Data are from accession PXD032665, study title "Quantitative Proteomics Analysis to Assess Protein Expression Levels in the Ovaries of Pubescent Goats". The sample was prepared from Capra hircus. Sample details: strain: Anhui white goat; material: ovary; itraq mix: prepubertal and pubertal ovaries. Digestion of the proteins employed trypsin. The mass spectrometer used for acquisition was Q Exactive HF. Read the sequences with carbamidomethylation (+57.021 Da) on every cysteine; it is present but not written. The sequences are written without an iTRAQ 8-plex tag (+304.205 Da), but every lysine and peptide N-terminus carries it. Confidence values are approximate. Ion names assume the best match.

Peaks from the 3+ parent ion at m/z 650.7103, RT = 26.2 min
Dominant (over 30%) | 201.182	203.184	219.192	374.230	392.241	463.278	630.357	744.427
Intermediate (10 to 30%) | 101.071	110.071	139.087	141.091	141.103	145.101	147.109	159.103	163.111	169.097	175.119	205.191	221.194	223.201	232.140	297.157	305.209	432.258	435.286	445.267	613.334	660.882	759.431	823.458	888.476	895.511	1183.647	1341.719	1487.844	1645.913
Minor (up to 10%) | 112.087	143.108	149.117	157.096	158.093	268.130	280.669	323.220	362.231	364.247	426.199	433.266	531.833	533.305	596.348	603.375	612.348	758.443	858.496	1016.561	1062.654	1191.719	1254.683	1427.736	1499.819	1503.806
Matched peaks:
101.071 → immonium Q
112.087 → immonium R-NH3
141.103 → int. AP-CO
158.093 → y1-NH3
169.097 → int. AP
175.119 → y1
232.140 → y2
297.157 → int. PAQ
364.247 → a1
392.241 → b1
426.199 → int. PAQE
432.258 → y4
435.286 → a2
445.267 → b2-H2O
463.278 → b2
531.833 → y7 2+
533.305 → y5
596.348 → y8 2+
612.348 → y6-H2O
613.334 → y6-NH3
630.357 → y6
660.882 → b7 2+
744.427 → y11 2+
759.431 → b5
858.496 → int. PAQEK
888.476 → b6
1062.654 → y7
1191.719 → y8
1487.844 → y11
Sequence: SAPAQEKPTSLGR
ID confidence: firm, 99%
Modified residues: only the fixed ones | Molecular formula: C70[13C]14H144N24[15N]2O26 | Calculated monoisotopic mass: 1949.1155 Da | Precursor error: -3.3 ppm | Share of listed intensity explained: 47% | Bond coverage: 9 of 12 | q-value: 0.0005